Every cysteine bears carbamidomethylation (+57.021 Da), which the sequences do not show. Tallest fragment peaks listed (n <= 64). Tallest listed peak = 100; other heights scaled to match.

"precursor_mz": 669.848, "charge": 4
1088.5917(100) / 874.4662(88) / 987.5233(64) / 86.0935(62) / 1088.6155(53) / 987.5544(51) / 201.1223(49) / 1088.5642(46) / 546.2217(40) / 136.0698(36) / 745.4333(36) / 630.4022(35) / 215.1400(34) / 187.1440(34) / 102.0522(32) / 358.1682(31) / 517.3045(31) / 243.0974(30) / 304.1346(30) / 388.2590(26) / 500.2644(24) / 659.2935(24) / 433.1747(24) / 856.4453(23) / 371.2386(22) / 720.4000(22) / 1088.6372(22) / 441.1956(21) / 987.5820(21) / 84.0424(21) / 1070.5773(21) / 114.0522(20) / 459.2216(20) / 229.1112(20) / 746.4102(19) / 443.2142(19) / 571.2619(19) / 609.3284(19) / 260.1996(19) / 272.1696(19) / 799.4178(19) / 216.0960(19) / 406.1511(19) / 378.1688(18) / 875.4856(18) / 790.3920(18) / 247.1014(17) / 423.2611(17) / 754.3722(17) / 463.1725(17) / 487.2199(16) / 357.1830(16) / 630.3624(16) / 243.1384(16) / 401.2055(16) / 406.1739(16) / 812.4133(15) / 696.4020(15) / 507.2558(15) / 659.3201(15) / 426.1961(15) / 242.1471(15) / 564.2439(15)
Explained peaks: 260.1996 -> y2+, 388.2590 -> y3+, 517.3045 -> y4+, 874.4662 -> y7+, 987.5233 -> y8+, 1088.5917 -> y9+, 609.3284 -> y21++++, 243.0974 -> b2+, 564.2439 -> b5+, 790.3920 -> b7+, 371.2386 -> y3-NH3+, 500.2644 -> y4-NH3+, 856.4453 -> y7-H2O+, 1070.5773 -> y9-H2O+, 546.2217 -> b5-H2O+, 659.2935 -> b6-H2O+, 378.1688 -> a3+, 86.0935 -> immonium L/I
ID: [+42.0106]-AEYGTLLQDLTNNITLEDLEQLK
Reliability: highly likely
Other candidates: nothing close
Elemental formula: C117H190N28O43 | Matched intensity: 38% | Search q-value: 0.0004

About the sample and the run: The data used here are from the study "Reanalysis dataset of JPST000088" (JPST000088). The origin of the sample is Homo sapiens. Peptides were generated by digestion with trypsin. Run on TripleTOF 5600.